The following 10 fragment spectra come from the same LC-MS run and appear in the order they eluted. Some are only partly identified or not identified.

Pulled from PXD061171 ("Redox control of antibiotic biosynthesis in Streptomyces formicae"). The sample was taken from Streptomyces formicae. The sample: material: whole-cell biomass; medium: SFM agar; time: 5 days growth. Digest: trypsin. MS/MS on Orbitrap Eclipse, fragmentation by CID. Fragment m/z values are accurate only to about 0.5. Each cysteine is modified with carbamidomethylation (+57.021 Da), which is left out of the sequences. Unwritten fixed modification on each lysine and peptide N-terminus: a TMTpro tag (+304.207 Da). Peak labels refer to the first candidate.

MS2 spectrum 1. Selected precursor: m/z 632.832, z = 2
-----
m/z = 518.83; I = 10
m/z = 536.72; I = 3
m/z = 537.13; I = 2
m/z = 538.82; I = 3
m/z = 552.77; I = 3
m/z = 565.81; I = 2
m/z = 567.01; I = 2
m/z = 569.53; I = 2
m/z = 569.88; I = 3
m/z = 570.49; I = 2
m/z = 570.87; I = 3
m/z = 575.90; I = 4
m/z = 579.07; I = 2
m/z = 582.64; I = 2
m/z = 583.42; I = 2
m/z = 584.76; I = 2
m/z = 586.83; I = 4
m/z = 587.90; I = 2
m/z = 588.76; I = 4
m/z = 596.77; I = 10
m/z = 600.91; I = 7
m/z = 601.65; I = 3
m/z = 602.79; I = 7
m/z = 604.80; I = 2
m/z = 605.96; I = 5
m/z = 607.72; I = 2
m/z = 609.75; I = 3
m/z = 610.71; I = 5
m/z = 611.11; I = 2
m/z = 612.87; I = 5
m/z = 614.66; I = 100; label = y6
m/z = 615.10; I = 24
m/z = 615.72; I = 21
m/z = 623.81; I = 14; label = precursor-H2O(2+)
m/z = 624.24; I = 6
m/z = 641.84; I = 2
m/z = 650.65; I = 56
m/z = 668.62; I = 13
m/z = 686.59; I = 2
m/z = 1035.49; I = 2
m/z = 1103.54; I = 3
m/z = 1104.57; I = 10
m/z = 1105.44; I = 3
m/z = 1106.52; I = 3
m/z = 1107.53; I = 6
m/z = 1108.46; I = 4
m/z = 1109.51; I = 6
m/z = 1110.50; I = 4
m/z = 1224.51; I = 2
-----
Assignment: GSTTGTHSGR
Confidence: 60%
Competing matches: none found

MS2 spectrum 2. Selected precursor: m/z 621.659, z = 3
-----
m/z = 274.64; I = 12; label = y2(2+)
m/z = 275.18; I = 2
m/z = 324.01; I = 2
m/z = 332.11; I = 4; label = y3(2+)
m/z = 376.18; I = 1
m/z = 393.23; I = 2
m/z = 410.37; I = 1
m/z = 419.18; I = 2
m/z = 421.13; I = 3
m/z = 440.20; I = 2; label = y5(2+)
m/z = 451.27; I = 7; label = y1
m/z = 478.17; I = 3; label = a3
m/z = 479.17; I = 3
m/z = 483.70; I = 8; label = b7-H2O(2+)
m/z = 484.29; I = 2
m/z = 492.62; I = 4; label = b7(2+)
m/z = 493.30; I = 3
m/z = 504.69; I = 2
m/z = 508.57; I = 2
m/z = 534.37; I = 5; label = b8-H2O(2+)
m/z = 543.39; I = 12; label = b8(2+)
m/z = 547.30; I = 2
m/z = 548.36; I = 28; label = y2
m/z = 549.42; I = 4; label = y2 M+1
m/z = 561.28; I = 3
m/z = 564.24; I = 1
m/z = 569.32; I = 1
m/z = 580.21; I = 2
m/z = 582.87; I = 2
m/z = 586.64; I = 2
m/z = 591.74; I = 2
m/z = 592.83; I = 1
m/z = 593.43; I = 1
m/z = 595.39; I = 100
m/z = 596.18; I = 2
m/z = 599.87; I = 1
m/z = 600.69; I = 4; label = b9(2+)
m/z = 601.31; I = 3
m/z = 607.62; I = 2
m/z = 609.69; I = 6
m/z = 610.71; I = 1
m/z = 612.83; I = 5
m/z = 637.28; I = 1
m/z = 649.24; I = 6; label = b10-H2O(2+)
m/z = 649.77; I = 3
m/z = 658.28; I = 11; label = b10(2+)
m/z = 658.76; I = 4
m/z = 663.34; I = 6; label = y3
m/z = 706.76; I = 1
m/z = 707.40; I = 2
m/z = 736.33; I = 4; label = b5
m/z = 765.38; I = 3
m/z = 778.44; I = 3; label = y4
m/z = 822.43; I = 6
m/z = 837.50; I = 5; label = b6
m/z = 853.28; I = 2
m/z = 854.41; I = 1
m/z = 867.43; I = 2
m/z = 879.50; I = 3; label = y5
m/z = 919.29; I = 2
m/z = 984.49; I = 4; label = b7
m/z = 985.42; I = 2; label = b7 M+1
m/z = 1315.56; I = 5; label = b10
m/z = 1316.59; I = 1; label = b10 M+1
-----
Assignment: GSGTETFTDDPK
Confidence: 99%
Competing matches: none found
Modifications: only the fixed ones; Formula: C68[13C]14H129N15[15N]4O29; Matched intensity: 43%; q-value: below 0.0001; Taxon: Streptomyces formicae; Residues whose order the peaks leave open: G1-E5

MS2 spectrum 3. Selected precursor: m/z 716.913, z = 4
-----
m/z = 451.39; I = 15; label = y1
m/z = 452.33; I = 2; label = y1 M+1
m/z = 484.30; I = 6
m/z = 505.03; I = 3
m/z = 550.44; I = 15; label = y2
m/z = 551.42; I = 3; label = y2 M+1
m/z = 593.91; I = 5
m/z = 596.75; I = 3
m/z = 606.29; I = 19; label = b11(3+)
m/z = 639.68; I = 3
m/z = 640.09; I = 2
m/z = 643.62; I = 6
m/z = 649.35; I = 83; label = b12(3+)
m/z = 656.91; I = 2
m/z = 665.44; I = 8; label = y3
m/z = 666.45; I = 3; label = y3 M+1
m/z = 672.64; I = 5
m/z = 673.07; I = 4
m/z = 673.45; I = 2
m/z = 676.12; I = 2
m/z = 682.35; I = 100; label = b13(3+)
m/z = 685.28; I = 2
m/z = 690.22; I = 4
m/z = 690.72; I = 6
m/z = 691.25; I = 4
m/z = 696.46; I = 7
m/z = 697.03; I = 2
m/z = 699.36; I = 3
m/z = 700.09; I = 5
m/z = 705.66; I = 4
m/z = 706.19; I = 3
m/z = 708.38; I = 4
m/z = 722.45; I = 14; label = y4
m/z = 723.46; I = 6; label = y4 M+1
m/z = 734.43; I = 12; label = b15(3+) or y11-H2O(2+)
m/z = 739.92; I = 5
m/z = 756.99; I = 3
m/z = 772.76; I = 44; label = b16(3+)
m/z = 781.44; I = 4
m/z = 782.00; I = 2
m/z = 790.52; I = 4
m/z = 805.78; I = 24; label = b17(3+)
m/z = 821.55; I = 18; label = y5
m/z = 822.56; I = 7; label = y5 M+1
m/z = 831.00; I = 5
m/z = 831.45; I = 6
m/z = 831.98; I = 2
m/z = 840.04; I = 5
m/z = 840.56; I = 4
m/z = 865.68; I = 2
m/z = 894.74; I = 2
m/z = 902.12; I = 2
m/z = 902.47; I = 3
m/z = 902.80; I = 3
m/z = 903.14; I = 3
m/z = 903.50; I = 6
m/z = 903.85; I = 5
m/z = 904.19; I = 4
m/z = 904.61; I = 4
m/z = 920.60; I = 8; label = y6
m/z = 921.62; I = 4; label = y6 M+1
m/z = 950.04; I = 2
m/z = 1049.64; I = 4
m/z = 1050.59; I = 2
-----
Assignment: DKDVANQVTVHEVVGDVK
Confidence: 99%
Competing matches: none found
Modifications: only the fixed ones; Formula: C107[13C]21H213N27[15N]6O39; Matched intensity: 70%; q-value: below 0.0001; Taxon: Streptomyces formicae; Residues whose order the peaks leave open: D1-H11

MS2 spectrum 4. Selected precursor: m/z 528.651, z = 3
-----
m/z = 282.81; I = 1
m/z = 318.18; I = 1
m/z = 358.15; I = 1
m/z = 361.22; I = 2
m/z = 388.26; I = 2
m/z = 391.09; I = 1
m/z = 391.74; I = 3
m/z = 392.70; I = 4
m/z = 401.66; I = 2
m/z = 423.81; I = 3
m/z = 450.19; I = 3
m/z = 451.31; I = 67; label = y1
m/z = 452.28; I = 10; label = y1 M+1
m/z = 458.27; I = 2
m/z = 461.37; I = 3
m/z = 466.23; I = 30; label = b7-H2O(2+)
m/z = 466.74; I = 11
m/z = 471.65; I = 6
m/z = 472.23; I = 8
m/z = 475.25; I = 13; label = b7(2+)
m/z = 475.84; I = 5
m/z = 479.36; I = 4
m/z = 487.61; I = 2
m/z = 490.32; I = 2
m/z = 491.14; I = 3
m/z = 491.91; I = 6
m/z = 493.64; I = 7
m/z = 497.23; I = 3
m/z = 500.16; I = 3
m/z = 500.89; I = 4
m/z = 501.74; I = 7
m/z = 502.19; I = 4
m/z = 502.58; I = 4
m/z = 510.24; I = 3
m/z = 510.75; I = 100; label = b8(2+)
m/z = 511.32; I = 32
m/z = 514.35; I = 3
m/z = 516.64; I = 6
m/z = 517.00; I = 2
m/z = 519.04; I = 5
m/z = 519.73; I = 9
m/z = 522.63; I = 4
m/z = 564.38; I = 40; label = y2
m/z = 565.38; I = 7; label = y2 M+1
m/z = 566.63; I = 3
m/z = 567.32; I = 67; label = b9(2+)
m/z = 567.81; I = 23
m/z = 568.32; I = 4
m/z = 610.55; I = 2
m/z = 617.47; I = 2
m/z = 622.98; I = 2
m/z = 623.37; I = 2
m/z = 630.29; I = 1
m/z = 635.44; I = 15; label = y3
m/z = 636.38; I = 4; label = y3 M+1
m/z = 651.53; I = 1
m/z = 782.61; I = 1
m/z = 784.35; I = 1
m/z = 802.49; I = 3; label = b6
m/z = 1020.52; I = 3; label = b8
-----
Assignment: QAGPGSFALK
Confidence: 90%
Competing matches: none found
Modifications: only the fixed ones; Formula: C60[13C]14H120N14[15N]4O19; Matched intensity: 63%; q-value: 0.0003; Taxon: Streptomyces formicae; Residues whose order the peaks leave open: Q1-S6

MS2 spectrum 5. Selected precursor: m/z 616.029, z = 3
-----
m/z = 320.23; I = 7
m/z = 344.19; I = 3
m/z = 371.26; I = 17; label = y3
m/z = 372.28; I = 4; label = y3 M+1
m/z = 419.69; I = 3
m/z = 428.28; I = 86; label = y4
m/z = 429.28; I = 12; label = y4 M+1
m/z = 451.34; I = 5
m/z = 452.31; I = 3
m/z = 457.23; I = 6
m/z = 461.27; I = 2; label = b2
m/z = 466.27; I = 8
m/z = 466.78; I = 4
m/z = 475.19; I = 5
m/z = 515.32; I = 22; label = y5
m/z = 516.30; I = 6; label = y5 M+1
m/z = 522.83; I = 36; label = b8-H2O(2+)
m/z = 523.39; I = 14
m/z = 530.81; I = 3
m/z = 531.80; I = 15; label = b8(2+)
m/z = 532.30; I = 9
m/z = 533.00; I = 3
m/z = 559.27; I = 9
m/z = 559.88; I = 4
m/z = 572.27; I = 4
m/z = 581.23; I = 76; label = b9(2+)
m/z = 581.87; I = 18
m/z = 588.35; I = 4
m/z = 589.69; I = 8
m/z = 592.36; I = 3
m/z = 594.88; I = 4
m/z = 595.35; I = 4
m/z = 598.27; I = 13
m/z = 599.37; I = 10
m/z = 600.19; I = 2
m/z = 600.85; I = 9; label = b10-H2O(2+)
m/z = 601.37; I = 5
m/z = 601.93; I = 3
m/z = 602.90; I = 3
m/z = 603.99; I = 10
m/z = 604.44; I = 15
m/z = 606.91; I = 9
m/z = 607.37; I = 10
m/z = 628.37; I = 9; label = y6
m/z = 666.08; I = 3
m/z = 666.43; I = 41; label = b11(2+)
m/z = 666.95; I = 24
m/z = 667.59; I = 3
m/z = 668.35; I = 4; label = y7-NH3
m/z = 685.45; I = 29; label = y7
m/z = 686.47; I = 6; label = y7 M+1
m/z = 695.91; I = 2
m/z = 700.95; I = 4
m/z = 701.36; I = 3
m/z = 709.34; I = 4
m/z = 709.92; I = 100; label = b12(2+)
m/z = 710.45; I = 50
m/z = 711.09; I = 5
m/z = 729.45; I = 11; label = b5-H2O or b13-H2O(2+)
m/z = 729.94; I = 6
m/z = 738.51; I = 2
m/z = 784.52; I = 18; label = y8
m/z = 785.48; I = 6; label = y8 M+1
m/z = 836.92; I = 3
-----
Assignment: GVTGQTTLVGLSGPVR
Confidence: 90%
Competing matches: none found
Modifications: only the fixed ones; Formula: C74[13C]7H141N21[15N]2O25; Matched intensity: 61%; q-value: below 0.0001; Taxon: Streptomyces formicae; Residues whose order the peaks leave open: G1-V2, T3-L8, P14-R16

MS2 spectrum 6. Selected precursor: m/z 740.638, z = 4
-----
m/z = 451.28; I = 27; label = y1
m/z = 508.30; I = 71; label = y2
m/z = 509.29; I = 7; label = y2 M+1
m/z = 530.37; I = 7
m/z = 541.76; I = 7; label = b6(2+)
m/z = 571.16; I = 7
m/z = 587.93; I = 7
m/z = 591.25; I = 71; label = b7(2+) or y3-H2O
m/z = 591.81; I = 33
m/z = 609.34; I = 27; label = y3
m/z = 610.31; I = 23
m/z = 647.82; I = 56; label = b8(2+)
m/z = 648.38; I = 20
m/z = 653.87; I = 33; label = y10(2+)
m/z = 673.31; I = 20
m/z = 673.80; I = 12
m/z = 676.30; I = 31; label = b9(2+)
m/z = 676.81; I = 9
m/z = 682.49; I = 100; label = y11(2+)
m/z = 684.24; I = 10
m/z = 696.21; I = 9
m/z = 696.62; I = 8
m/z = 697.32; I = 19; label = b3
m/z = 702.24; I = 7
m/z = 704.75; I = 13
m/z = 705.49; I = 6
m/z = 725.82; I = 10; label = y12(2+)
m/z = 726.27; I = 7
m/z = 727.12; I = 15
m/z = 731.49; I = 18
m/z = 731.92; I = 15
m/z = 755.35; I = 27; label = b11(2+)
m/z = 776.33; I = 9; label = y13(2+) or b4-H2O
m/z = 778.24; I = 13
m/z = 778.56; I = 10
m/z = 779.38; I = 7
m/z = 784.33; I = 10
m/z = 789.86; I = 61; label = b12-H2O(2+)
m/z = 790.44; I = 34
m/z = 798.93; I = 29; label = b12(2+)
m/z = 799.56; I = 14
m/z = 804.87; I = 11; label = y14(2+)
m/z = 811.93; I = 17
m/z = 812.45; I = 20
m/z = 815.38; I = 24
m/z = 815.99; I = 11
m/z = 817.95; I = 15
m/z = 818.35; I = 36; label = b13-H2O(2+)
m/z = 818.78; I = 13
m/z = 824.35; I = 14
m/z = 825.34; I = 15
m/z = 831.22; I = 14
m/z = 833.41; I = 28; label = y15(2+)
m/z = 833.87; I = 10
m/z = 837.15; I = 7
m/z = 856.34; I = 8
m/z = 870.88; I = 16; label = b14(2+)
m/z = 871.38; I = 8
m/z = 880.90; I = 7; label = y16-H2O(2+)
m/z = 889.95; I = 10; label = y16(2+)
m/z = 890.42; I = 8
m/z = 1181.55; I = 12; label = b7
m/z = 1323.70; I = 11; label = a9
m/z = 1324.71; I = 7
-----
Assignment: YTQPCQVIGGTSGSPVIDDATGK
Confidence: 99%
Competing matches: none found
Modifications: only the fixed ones; Formula: C115[13C]14H209N29[15N]4O43S; Matched intensity: 58%; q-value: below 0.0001; Taxon: Streptomyces formicae; Residues whose order the peaks leave open: Y1-Q3, P4-Q6, G10-T11, P15-A20

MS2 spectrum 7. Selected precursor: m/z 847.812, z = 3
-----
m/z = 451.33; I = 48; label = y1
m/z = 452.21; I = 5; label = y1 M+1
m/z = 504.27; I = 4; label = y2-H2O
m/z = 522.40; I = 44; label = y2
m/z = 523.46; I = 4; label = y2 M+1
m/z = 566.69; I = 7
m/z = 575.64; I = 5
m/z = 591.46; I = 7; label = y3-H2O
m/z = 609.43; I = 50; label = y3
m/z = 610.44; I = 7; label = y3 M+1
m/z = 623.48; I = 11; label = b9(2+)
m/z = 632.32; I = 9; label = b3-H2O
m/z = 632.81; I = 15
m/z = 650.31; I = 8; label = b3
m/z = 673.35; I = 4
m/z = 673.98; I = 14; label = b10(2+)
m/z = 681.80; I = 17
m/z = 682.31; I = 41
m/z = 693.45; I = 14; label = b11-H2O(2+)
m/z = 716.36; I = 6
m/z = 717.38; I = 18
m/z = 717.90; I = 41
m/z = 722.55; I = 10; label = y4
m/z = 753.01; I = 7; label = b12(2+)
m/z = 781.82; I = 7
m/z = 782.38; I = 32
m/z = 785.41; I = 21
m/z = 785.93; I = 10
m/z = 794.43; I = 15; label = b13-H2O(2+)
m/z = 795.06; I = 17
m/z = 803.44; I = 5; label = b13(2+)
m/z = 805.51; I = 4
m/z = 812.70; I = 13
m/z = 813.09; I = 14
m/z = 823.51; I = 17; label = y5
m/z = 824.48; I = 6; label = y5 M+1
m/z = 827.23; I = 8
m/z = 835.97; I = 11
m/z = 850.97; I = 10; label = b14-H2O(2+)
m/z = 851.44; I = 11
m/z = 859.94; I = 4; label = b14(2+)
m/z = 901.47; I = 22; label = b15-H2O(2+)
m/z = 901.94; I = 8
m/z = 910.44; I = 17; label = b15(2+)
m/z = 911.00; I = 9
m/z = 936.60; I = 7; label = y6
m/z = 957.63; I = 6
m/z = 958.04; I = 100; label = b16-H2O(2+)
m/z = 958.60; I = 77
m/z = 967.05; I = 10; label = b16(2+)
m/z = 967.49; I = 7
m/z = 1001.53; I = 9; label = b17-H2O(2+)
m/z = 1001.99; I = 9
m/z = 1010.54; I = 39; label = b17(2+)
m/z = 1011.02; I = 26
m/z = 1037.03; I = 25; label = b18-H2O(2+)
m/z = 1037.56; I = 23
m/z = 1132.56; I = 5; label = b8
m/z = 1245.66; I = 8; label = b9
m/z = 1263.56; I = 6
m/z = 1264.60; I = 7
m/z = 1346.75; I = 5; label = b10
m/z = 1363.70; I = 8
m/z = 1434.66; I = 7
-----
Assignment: ANCPVSQALTGTTITLSAK
Confidence: 99%
Competing matches: none found
Modifications: only the fixed ones; Formula: C97[13C]14H191N25[15N]4O35S; Matched intensity: 52%; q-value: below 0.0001; Taxon: Streptomyces formicae; Residues whose order the peaks leave open: A1-C3, P4-A8, G11-T12

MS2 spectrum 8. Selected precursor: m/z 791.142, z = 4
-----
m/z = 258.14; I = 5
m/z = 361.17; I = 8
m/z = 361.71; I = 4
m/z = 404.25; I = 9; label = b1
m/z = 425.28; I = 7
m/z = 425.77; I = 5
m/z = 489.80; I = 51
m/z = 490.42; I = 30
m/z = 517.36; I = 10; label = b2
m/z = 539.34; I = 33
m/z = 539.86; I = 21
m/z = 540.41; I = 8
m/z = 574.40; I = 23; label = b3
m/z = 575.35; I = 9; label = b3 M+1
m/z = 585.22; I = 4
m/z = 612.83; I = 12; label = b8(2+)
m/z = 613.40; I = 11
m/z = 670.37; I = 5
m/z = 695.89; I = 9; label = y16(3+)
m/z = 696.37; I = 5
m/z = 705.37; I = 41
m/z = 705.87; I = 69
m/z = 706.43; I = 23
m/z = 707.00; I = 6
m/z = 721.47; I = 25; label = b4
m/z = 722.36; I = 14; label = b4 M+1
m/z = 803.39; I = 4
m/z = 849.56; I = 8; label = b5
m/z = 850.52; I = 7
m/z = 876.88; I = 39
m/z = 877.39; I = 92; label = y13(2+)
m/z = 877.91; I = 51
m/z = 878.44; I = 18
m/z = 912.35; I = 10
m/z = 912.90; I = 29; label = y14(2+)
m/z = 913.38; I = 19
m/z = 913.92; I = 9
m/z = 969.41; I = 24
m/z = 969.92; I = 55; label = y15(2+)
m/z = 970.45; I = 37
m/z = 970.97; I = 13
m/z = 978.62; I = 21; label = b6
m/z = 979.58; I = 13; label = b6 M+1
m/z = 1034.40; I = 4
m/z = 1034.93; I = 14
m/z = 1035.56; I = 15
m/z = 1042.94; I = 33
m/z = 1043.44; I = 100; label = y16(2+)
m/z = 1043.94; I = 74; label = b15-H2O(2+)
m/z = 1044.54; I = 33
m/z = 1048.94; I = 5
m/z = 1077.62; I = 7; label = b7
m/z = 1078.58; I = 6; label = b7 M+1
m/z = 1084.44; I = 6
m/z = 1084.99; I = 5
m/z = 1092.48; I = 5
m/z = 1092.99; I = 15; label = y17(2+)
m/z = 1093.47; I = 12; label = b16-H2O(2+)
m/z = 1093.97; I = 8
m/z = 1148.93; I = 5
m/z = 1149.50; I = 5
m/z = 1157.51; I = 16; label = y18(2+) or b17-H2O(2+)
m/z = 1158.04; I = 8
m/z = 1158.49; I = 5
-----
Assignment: VIGFQEVFNAPYFCQVQEPEHYR
Confidence: 90%
Competing matches: none found
Modifications: only the fixed ones; Formula: C140[13C]7H210N34[15N]2O40S; Matched intensity: 44%; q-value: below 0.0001; Taxon: Streptomyces formicae; Residues whose order the peaks leave open: P11-R23

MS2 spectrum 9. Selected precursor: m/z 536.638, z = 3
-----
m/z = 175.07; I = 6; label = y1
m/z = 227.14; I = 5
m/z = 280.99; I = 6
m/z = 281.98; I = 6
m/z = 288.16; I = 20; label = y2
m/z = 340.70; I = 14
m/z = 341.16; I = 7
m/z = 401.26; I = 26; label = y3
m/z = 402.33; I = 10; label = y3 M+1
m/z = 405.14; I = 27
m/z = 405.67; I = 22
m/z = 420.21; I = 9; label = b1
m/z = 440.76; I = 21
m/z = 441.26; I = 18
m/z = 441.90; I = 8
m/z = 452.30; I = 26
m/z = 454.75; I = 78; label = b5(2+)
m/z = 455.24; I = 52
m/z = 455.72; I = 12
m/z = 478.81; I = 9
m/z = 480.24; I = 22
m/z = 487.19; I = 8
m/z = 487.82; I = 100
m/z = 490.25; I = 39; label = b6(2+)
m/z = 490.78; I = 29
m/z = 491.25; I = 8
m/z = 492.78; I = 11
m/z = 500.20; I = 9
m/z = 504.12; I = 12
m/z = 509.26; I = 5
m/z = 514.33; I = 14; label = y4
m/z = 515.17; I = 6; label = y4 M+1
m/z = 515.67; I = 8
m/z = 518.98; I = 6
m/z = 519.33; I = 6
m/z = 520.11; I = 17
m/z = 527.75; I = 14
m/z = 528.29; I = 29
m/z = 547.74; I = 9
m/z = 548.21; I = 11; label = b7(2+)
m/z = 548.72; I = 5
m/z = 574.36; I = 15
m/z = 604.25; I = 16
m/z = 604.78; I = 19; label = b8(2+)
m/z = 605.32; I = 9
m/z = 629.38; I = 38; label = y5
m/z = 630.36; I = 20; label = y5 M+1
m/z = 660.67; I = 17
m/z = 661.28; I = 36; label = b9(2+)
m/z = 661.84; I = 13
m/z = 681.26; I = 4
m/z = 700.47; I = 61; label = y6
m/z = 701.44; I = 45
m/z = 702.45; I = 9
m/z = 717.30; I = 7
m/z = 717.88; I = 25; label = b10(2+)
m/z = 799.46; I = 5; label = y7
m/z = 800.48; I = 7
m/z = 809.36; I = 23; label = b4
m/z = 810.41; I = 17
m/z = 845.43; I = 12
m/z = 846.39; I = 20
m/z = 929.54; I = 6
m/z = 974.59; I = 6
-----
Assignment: DLM(ox)EVADLILR
Confidence: 90%
Competing matches: none found
Modifications: oxidation on M3; Formula: C64[13C]7H123N15[15N]2O22S; Matched intensity: 38%; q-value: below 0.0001; Taxon: Streptomyces formicae; Residues whose order the peaks leave open: L2-E4

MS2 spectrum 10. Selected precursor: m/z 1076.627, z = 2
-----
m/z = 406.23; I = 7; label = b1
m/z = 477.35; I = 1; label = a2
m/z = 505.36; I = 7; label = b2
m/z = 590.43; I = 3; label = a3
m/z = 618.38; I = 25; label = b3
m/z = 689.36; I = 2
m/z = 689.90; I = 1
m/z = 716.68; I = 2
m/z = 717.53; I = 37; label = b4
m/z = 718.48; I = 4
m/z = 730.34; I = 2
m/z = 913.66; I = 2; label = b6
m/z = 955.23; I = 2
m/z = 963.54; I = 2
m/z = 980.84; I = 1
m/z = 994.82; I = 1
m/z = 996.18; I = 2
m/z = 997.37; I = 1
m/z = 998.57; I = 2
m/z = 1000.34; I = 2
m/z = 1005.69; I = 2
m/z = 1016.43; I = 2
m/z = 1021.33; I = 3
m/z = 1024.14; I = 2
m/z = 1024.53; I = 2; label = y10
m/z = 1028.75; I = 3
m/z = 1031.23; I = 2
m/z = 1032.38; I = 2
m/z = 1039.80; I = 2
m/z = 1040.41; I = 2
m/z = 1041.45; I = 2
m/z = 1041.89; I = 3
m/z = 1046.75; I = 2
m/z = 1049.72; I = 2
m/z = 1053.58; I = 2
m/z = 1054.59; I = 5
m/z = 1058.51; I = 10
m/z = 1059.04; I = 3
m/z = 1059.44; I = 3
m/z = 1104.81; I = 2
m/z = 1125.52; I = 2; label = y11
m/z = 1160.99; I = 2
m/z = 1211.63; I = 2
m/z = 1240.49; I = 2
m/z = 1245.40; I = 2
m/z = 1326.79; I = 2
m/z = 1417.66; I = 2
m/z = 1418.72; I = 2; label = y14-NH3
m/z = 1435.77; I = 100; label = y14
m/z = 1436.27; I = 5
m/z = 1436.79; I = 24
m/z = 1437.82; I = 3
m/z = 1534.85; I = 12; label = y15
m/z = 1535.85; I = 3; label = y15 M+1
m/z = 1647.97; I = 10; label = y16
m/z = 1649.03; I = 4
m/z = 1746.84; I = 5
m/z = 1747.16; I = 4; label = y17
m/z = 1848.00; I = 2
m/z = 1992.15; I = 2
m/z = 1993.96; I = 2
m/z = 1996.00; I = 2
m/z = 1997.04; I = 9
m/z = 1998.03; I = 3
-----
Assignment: TVLVPVNTFFATAAAAVR
Confidence: 90%
Competing matches: none found
Modifications: only the fixed ones; Formula: C94[13C]7H163N23[15N]2O26; Matched intensity: 60%; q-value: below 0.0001; Taxon: Streptomyces formicae; Residues whose order the peaks leave open: P5-V6, F9-R18